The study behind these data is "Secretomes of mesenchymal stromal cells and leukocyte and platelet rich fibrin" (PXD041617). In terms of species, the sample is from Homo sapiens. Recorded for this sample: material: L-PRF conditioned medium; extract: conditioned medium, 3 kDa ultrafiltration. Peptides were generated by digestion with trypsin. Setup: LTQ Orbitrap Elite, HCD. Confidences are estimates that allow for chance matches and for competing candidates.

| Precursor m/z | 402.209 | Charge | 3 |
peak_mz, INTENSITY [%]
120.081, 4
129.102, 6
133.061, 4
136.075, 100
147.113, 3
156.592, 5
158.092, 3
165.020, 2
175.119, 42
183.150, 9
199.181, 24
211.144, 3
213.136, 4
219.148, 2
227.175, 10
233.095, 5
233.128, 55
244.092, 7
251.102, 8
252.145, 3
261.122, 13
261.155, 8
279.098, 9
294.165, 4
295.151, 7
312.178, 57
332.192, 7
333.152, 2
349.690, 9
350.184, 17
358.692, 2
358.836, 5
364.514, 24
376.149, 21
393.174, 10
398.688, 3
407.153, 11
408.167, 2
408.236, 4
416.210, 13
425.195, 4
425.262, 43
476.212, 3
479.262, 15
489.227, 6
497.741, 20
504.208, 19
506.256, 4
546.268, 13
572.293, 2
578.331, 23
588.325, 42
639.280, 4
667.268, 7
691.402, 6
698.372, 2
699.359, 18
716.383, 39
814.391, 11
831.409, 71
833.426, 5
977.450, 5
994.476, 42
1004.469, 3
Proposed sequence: LPYDQYLHR (0.99)
Elemental formula: C56H81N15O15
Matched intensity: 81%
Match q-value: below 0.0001
Source protein: Glucose-6-phosphate isomerase (GPI, P06744)
Location: 339-347
Precursor neutral mass: 1203.605 Da
Specificity: one end was not made by the enzyme
Order taken from the database: none
Fragment matches: 136.075 -> Y immonium; 831.409 -> y6; 312.178 -> y2; 233.128 -> int(PY-28); 425.262 -> y3; 175.119 -> y1; 994.476 -> y7; 588.325 -> y4; 716.383 -> y5; 364.514 -> y8^3; 376.149 -> int(PYD); 497.741 -> y7^2; 504.208 -> int(PYDQ); 699.359 -> y5-17; 350.184 -> y5-17^2; 546.268 -> y8^2; 261.122 -> int(PY); 416.210 -> y6^2; 814.391 -> y6-17; 407.153 -> int(YDQ); 279.098 -> int(YD); 183.150 -> a2; 251.102 -> int(YD-28); 667.268 -> int(PYDQY); 244.092 -> int(DQ); 295.151 -> y2-17; 489.227 -> b4; 977.450 -> y7-17; 156.592 -> y2^2; 213.136 -> y3^2; 294.165 -> y2-18; 408.236 -> y3-17; 211.144 -> b2; 158.092 -> y1-17; 358.692 -> y5^2